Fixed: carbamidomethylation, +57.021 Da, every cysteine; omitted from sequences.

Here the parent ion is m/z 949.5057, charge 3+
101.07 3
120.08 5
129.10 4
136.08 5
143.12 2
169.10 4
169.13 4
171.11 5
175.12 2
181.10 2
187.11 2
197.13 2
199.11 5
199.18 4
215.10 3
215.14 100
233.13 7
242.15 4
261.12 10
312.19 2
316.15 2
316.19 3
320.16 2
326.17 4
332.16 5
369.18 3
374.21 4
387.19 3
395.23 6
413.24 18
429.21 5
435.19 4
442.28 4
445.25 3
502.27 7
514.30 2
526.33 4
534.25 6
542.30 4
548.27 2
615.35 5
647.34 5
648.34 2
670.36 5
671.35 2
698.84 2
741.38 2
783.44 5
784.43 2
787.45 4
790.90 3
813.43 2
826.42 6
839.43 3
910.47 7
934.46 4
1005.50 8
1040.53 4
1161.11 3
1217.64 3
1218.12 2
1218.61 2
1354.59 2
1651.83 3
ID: VDTAFIPKHEEELAAPAPYIQLPTPV, probability 0.99
Modified residues: none; Calculated monoisotopic mass: 2845.4902 Da; Precursor mass error: +1.8 ppm; Explained intensity: 80%; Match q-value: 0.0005; Precursor neutral mass: 2845.495 Da; Order not shown by the fragments: V1-D2, P7-E12, L13-A14, P16-A17, P18-Y19, I20-Q21, P25-V26
Labelled peaks: y2 215.14; y3 316.19; y4 413.24; y5 526.33; b2 215.10; b3 316.15; b4 387.19; b5 534.25; b6 647.34; b12(2+) 698.84; b14(2+) 790.90; b15 1651.83; b15(2+) 826.42; b17(2+) 910.47; b19(2+) 1040.53; b21(2+) 1161.11; b22(2+) 1217.64; y2-H2O 197.13; y4-H2O 395.23; b4-H2O 369.18; a2 187.11; int(AP) 169.10; int(PT-CO) 171.11; int(PT-H2O) 181.10; int(PT) 199.11; int(PY-CO) 233.13; int(IQ) 242.15; int(PY) 261.12; int(LPT) 312.19; int(TAF) 320.16; int(APY) 332.16; int(PYI) 374.21; int(PAPY) 429.21; int(DTAF) 435.19; int(PYIQ) 502.27; int(PAPYI) 542.30; int(PYIQL) 615.35; int(PAPYIQ) 670.36; imm. Q 101.07; imm. F 120.08; imm. Y 136.08

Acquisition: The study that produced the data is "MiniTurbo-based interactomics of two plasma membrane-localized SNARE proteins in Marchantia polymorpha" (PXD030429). The specimen is from Marchantia polymorpha. Proteins were cut into peptides with trypsin. The instrument was Q Exactive, and the fragmentation method was HCD.